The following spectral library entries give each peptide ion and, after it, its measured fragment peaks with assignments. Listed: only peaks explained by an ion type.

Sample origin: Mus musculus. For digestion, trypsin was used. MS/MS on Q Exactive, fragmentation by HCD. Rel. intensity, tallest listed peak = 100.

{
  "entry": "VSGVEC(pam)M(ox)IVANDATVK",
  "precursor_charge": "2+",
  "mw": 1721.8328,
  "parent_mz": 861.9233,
  "masses": [129.102,130.086,147.112,157.096,159.112,187.107,216.134,226.118,229.118,244.128,246.180,301.113,304.095,315.202,322.088,343.197,347.228,373.172,418.265,433.120,435.172,451.130,472.242,533.292,534.240,647.334,718.371,817.439,906.406,930.523,1013.561,1077.559,1187.606,1251.605,1316.649,1380.650],
  "heights": [35,12,24,11,8,15,11,63,10,58,15,9,11,53,12,15,22,26,25,19,13,9,8,16,9,28,100,88,10,50,23,27,32,29,23,21],
  "label": ["y1-H2O","y1-NH3","y1","GV internal","a2","b2","a3","b3-H2O","VE internal","b3","y2","AND internal","EC(pam) internal","a4","C(pam)M(ox) internal","b4","y3","SGVE internal","y4","EC(pam)M(ox)-H2O internal","C(pam)M(ox)I internal","EC(pam)M(ox) internal","b5","y5","C(pam)M(ox)IV internal","y6","y7","y8","b8","y9","y10-CH4SO","y10","y11-CH4SO","y11","y12-CH4SO","y12"]
}
Chance of being right: 0.90